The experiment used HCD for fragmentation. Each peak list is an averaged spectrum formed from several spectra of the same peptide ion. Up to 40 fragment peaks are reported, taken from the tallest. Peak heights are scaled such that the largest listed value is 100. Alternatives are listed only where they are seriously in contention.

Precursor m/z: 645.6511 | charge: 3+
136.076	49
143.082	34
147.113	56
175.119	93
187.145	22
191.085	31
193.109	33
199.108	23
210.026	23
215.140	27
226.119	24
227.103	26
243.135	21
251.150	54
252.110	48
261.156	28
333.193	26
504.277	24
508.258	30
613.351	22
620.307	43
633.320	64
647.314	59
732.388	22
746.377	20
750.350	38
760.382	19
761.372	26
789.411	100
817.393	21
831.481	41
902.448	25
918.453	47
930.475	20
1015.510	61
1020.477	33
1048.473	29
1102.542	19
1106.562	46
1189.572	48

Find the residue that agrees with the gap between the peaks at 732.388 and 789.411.
Subtraction gives 57.023, which matches the residue mass of glycine (G) (57.021).

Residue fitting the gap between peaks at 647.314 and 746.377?
A residue mass of 99.068, that of valine (V), matches the observed gap of 99.063.

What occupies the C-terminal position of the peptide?
R (arginine).

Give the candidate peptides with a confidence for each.
  LHVC[+57.0215]HVSSPEGVEEVTR (0.99)

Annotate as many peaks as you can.
789.411 (y7) | 175.119 (y1) | 633.320 (y5) | 1015.510 (y9) | 647.314 (b5) | 251.150 (b2) | 1189.572 (y11) | 918.453 (y8) | 508.258 (y9++) | 227.103 (internal-PE) | 504.277 (y4) | 199.108 (internal-PE-CO) | 732.388 (y6) | 746.377 (b6) | 1102.542 (y10)

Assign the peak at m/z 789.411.
The ion y7 gives the peak at m/z 789.411; it corresponds to the last 7 residues (GVEEVTR), charge 1+.

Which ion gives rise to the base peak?
The peak at m/z 789.411 is assigned to y7, which represents the last 7 residues (GVEEVTR), charge 1+.

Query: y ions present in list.
y1, y4, y5, y6, y7, y8, y9, y10 and y11.